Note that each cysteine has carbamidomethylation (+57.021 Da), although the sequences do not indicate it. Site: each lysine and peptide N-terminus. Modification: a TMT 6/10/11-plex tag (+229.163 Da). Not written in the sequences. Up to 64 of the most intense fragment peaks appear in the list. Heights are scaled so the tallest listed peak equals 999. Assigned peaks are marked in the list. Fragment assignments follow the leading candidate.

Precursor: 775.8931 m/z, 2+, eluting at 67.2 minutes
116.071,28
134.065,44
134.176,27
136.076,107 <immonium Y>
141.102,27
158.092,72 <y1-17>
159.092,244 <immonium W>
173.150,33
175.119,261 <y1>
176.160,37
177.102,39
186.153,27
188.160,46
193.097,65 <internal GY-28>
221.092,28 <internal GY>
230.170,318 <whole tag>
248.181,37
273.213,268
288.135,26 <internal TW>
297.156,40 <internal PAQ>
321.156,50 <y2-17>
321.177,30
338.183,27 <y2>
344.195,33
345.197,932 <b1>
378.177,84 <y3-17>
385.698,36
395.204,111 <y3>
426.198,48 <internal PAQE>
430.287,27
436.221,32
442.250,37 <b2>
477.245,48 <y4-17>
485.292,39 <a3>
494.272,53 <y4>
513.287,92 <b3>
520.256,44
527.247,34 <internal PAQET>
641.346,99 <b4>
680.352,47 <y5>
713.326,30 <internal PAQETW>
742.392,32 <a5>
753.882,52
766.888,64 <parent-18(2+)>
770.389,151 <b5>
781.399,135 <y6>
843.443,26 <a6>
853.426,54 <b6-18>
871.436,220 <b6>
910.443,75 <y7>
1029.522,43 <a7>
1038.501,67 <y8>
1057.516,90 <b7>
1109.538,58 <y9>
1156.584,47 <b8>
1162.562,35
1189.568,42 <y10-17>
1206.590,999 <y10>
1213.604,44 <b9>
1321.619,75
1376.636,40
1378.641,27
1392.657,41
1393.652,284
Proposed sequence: DPAQETWVGYR, secure, 99%
Modified residues: only the fixed ones
Molecular formula: C67[13C]4H104N17[15N]O21
Theoretical neutral mass: 1549.7728 Da
Explained intensity: 79%
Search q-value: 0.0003
Protein: Xaa-Pro aminopeptidase (Synpcc7942_0075, Q31S62)
Protein positions: 79-89

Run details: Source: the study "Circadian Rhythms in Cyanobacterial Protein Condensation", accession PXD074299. The sample was taken from Synechococcus elongatus PCC 7942 = FACHB-805. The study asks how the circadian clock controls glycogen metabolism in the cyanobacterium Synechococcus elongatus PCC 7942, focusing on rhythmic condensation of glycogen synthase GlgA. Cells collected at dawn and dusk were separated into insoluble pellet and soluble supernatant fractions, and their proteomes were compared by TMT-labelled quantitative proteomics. The protease used was trypsin. Precursors were fragmented using HCD; instrument: Orbitrap Fusion Lumos.